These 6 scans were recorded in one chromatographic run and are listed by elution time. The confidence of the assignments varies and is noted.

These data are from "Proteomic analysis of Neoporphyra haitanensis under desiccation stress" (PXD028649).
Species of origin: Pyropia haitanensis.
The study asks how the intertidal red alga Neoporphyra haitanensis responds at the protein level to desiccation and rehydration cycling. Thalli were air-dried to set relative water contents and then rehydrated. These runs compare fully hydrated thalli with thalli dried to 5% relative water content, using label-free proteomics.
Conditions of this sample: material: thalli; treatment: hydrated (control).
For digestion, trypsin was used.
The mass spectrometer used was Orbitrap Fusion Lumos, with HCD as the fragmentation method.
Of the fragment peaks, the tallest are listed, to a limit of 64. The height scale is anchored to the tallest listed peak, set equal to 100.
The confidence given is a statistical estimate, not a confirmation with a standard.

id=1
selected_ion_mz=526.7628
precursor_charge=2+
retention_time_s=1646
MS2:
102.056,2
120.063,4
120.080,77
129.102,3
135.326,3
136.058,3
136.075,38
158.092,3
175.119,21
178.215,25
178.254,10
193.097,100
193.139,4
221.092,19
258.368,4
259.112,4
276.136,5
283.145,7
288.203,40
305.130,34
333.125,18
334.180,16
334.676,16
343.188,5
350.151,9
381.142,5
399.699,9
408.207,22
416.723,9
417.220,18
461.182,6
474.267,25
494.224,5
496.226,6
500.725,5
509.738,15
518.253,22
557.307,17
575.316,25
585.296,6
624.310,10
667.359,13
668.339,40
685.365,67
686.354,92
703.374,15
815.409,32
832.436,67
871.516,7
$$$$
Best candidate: GYFQT(-h2o)GELR [0.85]; other [0.15]
Mods: dehydration on T5
Molecular formula: C48H69N13O14
Error: +2.2 ppm
Interpreted peaks:
175.119: y1
288.203: y2
474.267: y4
557.307: y5
685.365: y6
343.188: y6(2+)
832.436: y7
416.723: y7(2+)
221.092: b2
496.226: b4
158.092: y1-NH3
667.359: y6-H2O
668.339: y6-NH3
334.180: y6-H2O(2+)
334.676: y6-NH3(2+)
815.409: y7-NH3
408.207: y7-NH3(2+)
350.151: b3-H2O
193.097: a2
518.253: prec-NH3(2+)
276.136: internal-FQ
102.056: E immonium
120.080: F immonium
136.075: Y immonium

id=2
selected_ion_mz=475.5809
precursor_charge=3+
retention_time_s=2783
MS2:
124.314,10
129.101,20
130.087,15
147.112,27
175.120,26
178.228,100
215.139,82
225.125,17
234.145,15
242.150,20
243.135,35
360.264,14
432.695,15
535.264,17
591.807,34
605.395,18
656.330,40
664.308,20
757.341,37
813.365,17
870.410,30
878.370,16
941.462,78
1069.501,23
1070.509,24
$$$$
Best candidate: LEIQAIADDISSK + a sodium ion in place of a proton (+21.982 Da) (site open) [0.90]
Interpreted peaks:
147.112: y1
234.145: y2
757.341: y7
870.410: y8
941.462: y9
1069.501: y10
535.264: y10(2+)
591.807: y11(2+)
656.330: y12(2+)
243.135: b2
130.087: y1-NH3
225.125: b2-H2O
215.139: a2
242.150: internal-IQ
1070.509: y10 M+1

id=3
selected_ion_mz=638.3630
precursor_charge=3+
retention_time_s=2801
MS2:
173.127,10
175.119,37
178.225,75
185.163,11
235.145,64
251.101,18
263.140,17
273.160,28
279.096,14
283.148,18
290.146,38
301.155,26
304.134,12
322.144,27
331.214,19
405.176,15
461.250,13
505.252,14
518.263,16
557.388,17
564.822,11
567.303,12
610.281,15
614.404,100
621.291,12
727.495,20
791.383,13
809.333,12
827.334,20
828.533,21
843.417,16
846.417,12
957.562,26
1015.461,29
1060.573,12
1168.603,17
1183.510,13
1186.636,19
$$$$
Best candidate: GVLAGDKDSIETIGIIGVR [0.90]
Mods: none
Molecular formula: C83H145N23O28
Error: +2.2 ppm
Interpreted peaks:
175.119: y1
331.214: y3
557.388: y5
614.404: y6
727.495: y7
828.533: y8
957.562: y9
843.417: b9
1168.603: b12-H2O
301.155: internal-GDK

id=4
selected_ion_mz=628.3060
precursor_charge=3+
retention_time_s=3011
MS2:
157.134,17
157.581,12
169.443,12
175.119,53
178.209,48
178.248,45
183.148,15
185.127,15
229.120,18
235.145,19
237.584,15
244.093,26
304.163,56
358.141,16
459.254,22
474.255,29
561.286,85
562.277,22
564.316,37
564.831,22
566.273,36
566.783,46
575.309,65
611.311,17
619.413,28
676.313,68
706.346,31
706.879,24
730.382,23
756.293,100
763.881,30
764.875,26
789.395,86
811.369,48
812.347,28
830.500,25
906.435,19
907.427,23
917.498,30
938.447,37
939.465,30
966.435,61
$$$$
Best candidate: AGDLDFDPLKLDSPAMR with a sodium ion in place of a proton (+21.982 Da) (unlocalised) [0.90]
From protein: Uncharacterized protein (I4F81_008238, A0ACC3C6D4)
Position in protein: 195-211
Interpreted peaks:
175.119: y1
474.255: y4
561.286: y5
676.313: y6
789.395: y7
917.498: y8
459.254: y8(2+)
564.316: y10(2+)
706.346: y12(2+)
763.881: y13(2+)
906.435: y16(2+)
244.093: b3
756.293: b7
966.435: b9
229.120: y4-NH3(2+)

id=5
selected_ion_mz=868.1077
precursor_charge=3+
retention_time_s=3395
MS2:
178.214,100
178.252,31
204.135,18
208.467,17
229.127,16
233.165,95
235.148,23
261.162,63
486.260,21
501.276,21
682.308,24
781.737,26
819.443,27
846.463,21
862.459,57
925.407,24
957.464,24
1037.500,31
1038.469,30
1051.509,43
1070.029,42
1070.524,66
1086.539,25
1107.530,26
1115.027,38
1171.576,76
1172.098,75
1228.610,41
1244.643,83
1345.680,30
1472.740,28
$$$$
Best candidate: FLLQEETREELKEEVQDFLGK with a sodium ion in place of a proton (+21.982 Da); the site is not settled [0.40]; other [0.60]
Interpreted peaks:
204.135: y2
957.464: y8
1115.027: y18(2+)
1171.576: y19(2+)
261.162: b2
1070.029: b17(2+)
1228.610: b20(2+)
233.165: a2
1070.524: b17(2+) M+1

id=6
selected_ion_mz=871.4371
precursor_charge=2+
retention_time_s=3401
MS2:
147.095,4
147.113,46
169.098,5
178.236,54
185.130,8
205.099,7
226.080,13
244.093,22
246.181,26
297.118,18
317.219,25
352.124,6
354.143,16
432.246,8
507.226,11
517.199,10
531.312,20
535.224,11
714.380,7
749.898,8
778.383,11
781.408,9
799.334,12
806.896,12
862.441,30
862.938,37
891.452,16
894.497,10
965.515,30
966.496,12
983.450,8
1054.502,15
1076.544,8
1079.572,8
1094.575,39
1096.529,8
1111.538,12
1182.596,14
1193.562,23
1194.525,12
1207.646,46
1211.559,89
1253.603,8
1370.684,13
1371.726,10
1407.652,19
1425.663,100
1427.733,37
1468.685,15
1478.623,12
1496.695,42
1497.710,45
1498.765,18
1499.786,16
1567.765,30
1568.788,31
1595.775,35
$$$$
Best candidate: ENAGYIEALLDVDAVK and a sodium ion in place of a proton (+21.982 Da), position not fixed by the fragments [0.90]
Interpreted peaks:
147.113: y1
246.181: y2
317.219: y3
432.246: y4
531.312: y5
781.408: y7
894.497: y8
965.515: y9
1094.575: y10
1207.646: y11
1427.733: y13
714.380: y13(2+)
1498.765: y14
749.898: y14(2+)
244.093: b2
535.224: b5
1211.559: b11
1425.663: b13
1496.695: b14
1595.775: b15
1076.544: y10-H2O
226.080: b2-H2O
297.118: b3-H2O
354.143: b4-H2O
517.199: b5-H2O
1193.562: b11-H2O
1194.525: b11-NH3
1407.652: b13-H2O
1567.765: a15
862.441: prec-H2O(2+)
862.938: prec-NH3(2+)
185.130: internal-AL
1497.710: b14 M+1